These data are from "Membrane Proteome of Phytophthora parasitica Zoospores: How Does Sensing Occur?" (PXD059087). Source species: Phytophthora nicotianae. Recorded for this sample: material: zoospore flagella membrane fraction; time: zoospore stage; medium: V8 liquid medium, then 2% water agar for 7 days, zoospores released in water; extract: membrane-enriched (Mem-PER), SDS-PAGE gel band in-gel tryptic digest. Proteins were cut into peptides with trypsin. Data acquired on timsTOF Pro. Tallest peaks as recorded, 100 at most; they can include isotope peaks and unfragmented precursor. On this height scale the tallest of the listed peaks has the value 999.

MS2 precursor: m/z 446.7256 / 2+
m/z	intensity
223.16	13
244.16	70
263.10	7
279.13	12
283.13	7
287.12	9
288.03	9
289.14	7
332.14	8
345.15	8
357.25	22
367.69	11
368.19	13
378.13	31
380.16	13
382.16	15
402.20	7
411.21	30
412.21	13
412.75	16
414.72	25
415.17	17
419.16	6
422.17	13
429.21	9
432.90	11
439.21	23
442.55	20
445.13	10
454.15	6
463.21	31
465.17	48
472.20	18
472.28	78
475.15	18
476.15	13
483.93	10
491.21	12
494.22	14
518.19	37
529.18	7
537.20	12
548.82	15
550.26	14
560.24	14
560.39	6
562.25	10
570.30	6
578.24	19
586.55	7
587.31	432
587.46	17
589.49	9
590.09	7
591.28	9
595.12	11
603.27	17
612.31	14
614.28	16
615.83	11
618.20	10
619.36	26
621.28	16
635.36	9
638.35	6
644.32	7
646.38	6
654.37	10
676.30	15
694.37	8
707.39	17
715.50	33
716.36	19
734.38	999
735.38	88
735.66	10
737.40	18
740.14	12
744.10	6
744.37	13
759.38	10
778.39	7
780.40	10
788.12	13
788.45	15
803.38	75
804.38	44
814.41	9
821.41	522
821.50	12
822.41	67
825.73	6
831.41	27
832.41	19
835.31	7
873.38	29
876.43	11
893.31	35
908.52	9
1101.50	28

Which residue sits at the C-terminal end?
K (lysine).

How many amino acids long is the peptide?
Residues: 8.

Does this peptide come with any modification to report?
None.

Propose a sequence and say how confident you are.
ASFDDLPK
Certainty: 99%

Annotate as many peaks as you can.
244.16 [y2+]; 357.25 [y3+]; 472.28 [y4+]; 587.31 [y5+]; 734.38 [y6+]; 367.69 [y6++]; 821.41 [y7+]; 716.36 [y6-H2O+]; 402.20 [y7-H2O++]; 518.19 [b5-H2O+]; 263.10 [int. FD]; 378.13 [int. FDD]; 491.21 [int. FDDL]; 735.38 [y6+ M+1]; 822.41 [y7+ M+1]

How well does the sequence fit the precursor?
The calculated m/z comes out at 446.7242, for an error of +3.2 ppm.

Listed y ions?
y2, y3, y4, y5, y6 and y7.